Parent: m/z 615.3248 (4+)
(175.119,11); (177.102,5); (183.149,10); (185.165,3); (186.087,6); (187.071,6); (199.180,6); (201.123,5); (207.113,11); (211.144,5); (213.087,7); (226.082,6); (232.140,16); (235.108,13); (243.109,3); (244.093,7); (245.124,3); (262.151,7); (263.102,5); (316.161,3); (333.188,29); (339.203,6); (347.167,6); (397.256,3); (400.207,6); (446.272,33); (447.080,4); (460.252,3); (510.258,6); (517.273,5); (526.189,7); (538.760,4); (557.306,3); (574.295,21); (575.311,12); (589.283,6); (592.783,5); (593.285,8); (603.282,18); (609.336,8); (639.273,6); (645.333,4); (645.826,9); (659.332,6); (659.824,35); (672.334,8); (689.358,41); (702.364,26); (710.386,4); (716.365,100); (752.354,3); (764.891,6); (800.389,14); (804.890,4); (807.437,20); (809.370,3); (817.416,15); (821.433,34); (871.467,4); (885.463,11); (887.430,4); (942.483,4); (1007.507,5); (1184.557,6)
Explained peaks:
  175.119 y1
  183.149 LP-CO internal
  187.071 EG internal
  211.144 LP internal
  226.082 NE-H2O internal
  243.109 QN internal
  244.093 NE internal
  245.124 y2-NH3
  262.151 y2
  316.161 y3-NH3
  333.188 y3
  339.203 PLQ internal
  400.207 y7-H2O²⁺
  446.272 y4
  510.258 b13³⁺
  538.760 b9²⁺
  557.306 y5-H2O
  575.311 y5
  603.282 b10²⁺
  659.824 b11²⁺
  672.334 y6-NH3
  689.358 y6
  716.365 b12²⁺
  764.891 b13²⁺
  800.389 y7-NH3
  817.416 y7
  821.433 b14²⁺
  885.463 b15²⁺
  942.483 b16²⁺
Best match: ARTEEEGFREILPLQNEIASR
Probability correct: 99%
Molecular formula: C105H172N32O36
Calculated monoisotopic mass: 2457.2612 Da
Precursor mass error: +3.6 ppm
Intensity explained: 64%
Bond coverage: 12 of 20
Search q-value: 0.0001
Protein's organism: Acetivibrio thermocellus
Observed mass: 2457.270 Da

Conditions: Conditions of this sample: organism: SEM1b microbial consortium (Ruminiclostridium thermocellum, Coprothermobacter proteolyticus, Methanothermobacter thermautotrophicus and others); material: cells from culture; medium: spruce cellulose medium; time: 23 h. Proteins were digested with trypsin. Acquisition: HCD on Q Exactive.